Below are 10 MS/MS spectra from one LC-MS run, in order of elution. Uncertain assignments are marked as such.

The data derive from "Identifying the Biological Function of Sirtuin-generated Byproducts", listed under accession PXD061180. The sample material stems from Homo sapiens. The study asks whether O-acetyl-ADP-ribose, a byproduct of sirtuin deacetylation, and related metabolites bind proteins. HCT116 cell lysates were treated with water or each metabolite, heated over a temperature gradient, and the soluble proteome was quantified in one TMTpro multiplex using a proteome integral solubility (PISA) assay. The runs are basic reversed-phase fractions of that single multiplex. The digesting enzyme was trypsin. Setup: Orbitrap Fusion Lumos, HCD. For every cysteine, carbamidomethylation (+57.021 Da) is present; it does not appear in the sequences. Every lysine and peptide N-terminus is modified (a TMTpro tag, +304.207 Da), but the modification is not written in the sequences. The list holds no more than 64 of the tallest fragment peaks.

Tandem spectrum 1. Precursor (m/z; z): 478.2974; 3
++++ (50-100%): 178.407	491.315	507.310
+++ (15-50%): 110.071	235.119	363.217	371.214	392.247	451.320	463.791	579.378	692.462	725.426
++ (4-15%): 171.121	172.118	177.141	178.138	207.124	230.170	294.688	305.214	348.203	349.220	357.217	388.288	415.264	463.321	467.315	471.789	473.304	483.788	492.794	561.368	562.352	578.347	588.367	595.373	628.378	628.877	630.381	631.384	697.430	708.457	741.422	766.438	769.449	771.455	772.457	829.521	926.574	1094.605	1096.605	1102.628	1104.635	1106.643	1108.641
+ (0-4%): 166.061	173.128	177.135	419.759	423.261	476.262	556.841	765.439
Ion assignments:
- 110.07: immonium H
- 305.21: cleaved tag
- 371.21: b4++
- 392.25: b1
- 415.26: y4++
- 451.32: y1
- 463.32: a2
- 471.79: y5++
- 473.30: b2-H2O
- 491.32: b2
- 561.37: y2-H2O
- 562.35: y2-NH3
- 579.38: y2
- 692.46: y3
- 741.42: b4
- 829.52: y4
Rank 1: SVP[+15.9949]HLQK
Reliability: 35%
Competing matches: SVPH[+15.9949]LQK (confidence 35%); anything else (confidence 30%)
Same sequence; the site is what is uncertain.

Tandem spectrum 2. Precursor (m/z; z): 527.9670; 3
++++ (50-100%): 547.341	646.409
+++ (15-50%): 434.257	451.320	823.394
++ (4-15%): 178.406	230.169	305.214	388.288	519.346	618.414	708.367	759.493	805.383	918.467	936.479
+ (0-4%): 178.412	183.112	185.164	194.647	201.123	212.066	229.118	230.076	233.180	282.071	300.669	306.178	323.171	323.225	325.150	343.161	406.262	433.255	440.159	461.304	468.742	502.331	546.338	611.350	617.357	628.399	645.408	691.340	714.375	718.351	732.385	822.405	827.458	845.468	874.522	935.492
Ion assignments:
- 201.12: internal-LD-CO
- 229.12: internal-LD
- 305.21: cleaved tag
- 306.18: y2++
- 406.26: a1
- 434.26: b1
- 451.32: y1
- 468.74: y5++
- 519.35: a2
- 547.34: b2
- 611.35: y2
- 618.41: a3
- 628.40: b3-H2O
- 646.41: b3
- 691.34: y3-NH3
- 708.37: y3
- 759.49: b4
- 805.38: y4-H2O
- 823.39: y4
- 874.52: b5
- 918.47: y5-H2O
- 936.48: y5
Rank 1: ELVLDN[-17.0265]CK
Reliability: 90%

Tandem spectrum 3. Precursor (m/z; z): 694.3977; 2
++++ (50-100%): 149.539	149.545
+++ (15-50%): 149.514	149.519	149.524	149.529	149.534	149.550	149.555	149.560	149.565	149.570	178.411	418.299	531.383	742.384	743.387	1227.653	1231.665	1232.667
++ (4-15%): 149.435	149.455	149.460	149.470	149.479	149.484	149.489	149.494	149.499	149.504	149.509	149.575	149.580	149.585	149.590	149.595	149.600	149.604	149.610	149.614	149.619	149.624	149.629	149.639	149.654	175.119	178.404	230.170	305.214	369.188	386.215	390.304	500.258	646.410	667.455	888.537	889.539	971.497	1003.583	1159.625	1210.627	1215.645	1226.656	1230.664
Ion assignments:
- 175.12: y1
- 305.21: cleaved tag
- 369.19: y3-NH3
- 386.22: y3
- 390.30: a1
- 418.30: b1
- 500.26: y4
- 531.38: b2
- 646.41: b3
- 742.38: y6
- 888.54: b5
Rank 1: LIDIENPNR
Reliability: 80%
Competing matches: anything else (confidence 20%)

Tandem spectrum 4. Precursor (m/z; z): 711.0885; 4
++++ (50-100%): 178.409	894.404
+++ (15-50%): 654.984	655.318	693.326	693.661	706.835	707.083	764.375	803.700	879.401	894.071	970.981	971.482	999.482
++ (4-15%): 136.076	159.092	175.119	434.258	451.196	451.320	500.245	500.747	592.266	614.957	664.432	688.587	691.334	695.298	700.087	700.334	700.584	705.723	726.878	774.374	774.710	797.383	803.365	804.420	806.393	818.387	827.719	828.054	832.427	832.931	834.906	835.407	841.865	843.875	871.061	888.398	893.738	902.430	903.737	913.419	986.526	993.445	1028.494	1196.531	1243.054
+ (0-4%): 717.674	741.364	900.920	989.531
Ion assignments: no assignments
Rank 1: no reliable match

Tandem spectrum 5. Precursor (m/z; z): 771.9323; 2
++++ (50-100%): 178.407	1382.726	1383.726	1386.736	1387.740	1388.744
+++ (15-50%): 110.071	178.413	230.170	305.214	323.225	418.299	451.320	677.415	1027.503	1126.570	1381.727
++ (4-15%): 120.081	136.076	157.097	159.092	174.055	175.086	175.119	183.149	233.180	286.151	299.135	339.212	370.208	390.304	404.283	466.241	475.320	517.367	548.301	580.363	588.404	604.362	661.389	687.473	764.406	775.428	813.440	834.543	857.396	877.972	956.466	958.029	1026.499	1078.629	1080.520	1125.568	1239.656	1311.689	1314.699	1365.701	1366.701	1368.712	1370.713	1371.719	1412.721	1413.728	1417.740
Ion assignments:
- 120.08: immonium F
- 136.08: immonium Y
- 175.12: y1
- 286.15: y2-NH3
- 305.21: cleaved tag
- 390.30: a1
- 418.30: b1
- 466.24: y3
- 517.37: b2
- 588.40: b3
- 687.47: b4
- 834.54: b5
- 1026.50: y8
- 1125.57: y9
Rank 1: LVAVFNEYQR
Reliability: 90%

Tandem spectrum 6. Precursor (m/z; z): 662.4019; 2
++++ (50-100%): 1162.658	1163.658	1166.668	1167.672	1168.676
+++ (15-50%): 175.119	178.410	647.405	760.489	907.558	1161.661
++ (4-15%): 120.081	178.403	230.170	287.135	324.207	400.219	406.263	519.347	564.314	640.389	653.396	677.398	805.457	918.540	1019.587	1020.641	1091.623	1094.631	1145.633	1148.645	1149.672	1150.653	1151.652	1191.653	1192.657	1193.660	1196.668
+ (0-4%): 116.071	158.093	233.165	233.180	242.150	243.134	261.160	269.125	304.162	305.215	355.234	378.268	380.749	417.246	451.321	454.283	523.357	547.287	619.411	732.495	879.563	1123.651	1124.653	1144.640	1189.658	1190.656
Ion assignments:
- 120.08: immonium F
- 158.09: y1-NH3
- 175.12: y1
- 287.14: y2-NH3
- 304.16: y2
- 305.22: cleaved tag
- 355.23: internal-LQI
- 378.27: a1
- 400.22: y3-NH3
- 406.26: b1
- 417.25: y3
- 519.35: b2
- 547.29: y4-NH3
- 564.31: y4
- 619.41: a3
- 647.41: b3
- 653.40: parent-H2O++
- 677.40: y5
- 732.50: a4
- 760.49: b4
- 805.46: y6
- 879.56: a5
- 907.56: b5
- 918.54: y7
- 1020.64: b6
Rank 1: TLQIFLER
Reliability: 99%

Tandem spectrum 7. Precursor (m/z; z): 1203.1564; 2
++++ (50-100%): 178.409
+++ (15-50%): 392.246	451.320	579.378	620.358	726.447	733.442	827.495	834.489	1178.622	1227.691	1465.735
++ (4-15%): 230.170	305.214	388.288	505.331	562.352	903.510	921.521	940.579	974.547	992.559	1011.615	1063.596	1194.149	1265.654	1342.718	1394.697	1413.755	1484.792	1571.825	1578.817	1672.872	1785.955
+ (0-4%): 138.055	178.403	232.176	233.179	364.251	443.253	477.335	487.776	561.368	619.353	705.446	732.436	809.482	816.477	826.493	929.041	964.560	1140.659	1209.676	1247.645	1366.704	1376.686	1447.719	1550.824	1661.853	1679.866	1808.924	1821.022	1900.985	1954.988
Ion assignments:
- 305.21: cleaved tag
- 364.25: a1
- 392.25: b1
- 443.25: internal-IDIT
- 451.32: y1
- 477.34: a2
- 505.33: b2
- 561.37: y2-H2O
- 562.35: y2-NH3
- 579.38: y2
- 620.36: b3
- 705.45: a4
- 726.45: y3
- 733.44: b4
- 809.48: y4-H2O
- 816.48: b5-H2O
- 827.50: y4
- 834.49: b5
- 903.51: b6-H2O
- 921.52: b6
- 940.58: y5
- 964.56: a7
- 974.55: b7-H2O
- 992.56: b7
- 1011.62: y6
- 1063.60: b8
- 1140.66: y7
- 1178.62: b9
- 1194.15: parent-H2O++
- 1209.68: y8-H2O
- 1227.69: y8
- 1247.65: b10-H2O
- 1265.65: b10
- 1342.72: y9
- 1366.70: a11
- 1376.69: b11-H2O
- 1394.70: b11
- 1413.76: y10
- 1447.72: b12-H2O
- 1465.74: b12
- 1484.79: y11
- 1550.82: a13
- 1571.83: y12
- 1578.82: b13
- 1661.85: b14-H2O
- 1672.87: y13
- 1679.87: b14
- 1785.96: y14
- 1808.92: b15-H2O
- 1900.99: y15
- 1954.99: b16
Rank 1: SIDITSAADSEAITFQK
Reliability: 99%

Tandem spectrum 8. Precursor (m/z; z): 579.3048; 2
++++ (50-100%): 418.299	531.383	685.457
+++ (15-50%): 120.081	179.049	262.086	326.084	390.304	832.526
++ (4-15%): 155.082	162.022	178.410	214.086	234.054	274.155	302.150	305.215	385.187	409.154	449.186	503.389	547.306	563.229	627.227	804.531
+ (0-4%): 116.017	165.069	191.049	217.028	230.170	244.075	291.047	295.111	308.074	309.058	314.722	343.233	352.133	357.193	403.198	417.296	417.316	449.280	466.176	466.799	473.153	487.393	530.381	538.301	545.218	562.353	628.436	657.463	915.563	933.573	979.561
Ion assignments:
- 120.08: immonium F
- 155.08: internal-PG
- 179.05: y1
- 262.09: y2-CH4SO
- 295.11: internal-FM[+15.9949]
- 302.15: internal-PGF
- 305.22: cleaved tag
- 308.07: y2-H2O
- 326.08: y2
- 352.13: internal-GFM[+15.9949]
- 390.30: a1
- 409.15: y3-CH4SO
- 418.30: b1
- 449.19: internal-PGFM[+15.9949]
- 466.18: y4-CH4SO
- 473.15: y3
- 503.39: a2
- 531.38: b2
- 547.31: parent-CH4SO++
- 563.23: y5-CH4SO
- 627.23: y5
- 628.44: b3
- 657.46: a4
- 685.46: b4
- 804.53: a5
- 832.53: b5
- 915.56: b6-CH4SO
- 979.56: b6
Rank 1: IIPGFM[+15.9949]C
Reliability: 99%

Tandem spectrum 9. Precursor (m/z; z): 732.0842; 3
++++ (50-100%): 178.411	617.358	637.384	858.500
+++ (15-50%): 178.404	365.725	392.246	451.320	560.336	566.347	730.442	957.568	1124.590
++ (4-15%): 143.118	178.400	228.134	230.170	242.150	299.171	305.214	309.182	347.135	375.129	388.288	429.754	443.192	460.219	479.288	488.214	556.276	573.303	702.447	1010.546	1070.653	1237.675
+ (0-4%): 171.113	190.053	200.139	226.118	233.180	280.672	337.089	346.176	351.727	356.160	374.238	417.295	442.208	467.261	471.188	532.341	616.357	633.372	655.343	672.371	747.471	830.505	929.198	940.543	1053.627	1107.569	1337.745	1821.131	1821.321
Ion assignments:
- 143.12: internal-GL-CO
- 171.11: internal-GL
- 200.14: internal-QV-CO
- 226.12: internal-PAG
- 228.13: internal-QV
- 242.15: internal-LQ
- 299.17: internal-GLQ
- 305.21: cleaved tag
- 375.13: internal-ND[-18.0106]Y
- 392.25: b1
- 451.32: y1
- 467.26: internal-PAGLQ
- 488.21: internal-LND[-18.0106]Y
- 532.34: a3
- 560.34: b3
- 566.35: y2
- 617.36: b4
- 637.38: y3
- 702.45: a5
- 730.44: b5
- 830.51: a6
- 858.50: b6
- 940.54: b7-NH3
- 957.57: b7
- 1010.55: y6
- 1053.63: b8-NH3
- 1070.65: b8
- 1107.57: y7-NH3
- 1124.59: y7
- 1237.68: y8
Rank 1: SPAGLQVLND[-18.0106]YLADK
Reliability: 85%
Competing matches: anything else (confidence 15%)

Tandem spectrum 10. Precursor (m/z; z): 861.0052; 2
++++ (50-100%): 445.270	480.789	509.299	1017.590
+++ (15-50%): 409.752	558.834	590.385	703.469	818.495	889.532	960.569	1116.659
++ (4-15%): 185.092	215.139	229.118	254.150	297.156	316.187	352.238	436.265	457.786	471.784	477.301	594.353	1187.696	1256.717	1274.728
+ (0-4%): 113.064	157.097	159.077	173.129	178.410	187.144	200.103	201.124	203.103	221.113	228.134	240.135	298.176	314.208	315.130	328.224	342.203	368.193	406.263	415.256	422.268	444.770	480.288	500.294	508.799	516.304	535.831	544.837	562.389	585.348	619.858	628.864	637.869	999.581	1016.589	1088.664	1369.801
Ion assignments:
- 200.10: internal-AAG
- 203.10: y2-H2O
- 221.11: y2
- 228.13: internal-AGV
- 314.21: internal-SLL
- 315.13: internal-DAAG
- 316.19: y3-H2O
- 328.22: internal-LLT
- 342.20: internal-LLD
- 406.26: b1
- 415.26: internal-SLLT
- 477.30: b2
- 516.30: y5-H2O
- 562.39: a3
- 590.39: b3
- 703.47: b4
- 818.50: b5
- 889.53: b6
- 960.57: b7
- 999.58: b8-H2O
- 1017.59: b8
- 1088.66: a9
- 1116.66: b9
- 1187.70: b10
- 1256.72: b11-H2O
- 1274.73: b11
- 1369.80: b12-H2O
Rank 1: TALLDAAGVASLLTT
Reliability: 99%